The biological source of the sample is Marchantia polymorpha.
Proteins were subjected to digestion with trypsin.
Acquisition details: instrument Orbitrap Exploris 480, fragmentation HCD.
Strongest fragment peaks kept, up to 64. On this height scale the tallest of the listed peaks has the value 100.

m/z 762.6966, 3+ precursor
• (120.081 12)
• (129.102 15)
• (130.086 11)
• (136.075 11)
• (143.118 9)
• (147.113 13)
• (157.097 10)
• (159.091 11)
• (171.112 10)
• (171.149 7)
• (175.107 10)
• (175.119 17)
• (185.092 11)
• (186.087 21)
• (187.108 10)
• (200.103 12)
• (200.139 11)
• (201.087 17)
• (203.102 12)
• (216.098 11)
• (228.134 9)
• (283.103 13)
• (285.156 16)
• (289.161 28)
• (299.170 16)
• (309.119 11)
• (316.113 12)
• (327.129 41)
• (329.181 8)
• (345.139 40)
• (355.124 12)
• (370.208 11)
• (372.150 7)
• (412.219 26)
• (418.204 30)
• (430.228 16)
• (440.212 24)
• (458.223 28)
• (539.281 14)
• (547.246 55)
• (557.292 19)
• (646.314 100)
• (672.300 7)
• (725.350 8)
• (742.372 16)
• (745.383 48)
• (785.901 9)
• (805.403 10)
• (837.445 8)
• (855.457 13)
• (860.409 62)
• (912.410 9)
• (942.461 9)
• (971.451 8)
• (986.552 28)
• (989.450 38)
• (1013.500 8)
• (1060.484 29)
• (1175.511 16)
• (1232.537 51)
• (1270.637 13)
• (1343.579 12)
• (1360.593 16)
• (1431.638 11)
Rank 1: ETNIVGQLAQGDAEDVVEEGGR
Reliability: very strong, 99%
Chemical formula: C93H152N28O39; Calculated monoisotopic mass: 2285.0771 Da; Intensity explained: 77%; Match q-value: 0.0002; Measured neutral mass: 2285.068 Da
Labelled peaks: internal-VG-CO 129.10; internal-VG 157.10; y1 175.12; internal-GQ 186.09; internal-AQ 200.10; internal-NI-CO 200.14; internal-AE 201.09; a2 203.10; internal-TN 216.10; internal-NI 228.13; internal-VGQ 285.16; y3 289.16; internal-GQL 299.17; internal-DAE 316.11; b3-H2O 327.13; internal-TNI 329.18; b3 345.14; internal-GQLA 370.21; internal-AQGD 372.15; y4 418.20; a4 430.23; b4-H2O 440.21; b4 458.22; b5-H2O 539.28; y5 547.25; b5 557.29; y6 646.31; b7-NH3 725.35; b7 742.37; y7 745.38; b8-H2O 837.45; b8 855.46; y8 860.41; y9 989.45; y10 1060.48; y11 1175.51; y12 1232.54; y13-NH3 1343.58; y13 1360.59; y14 1431.64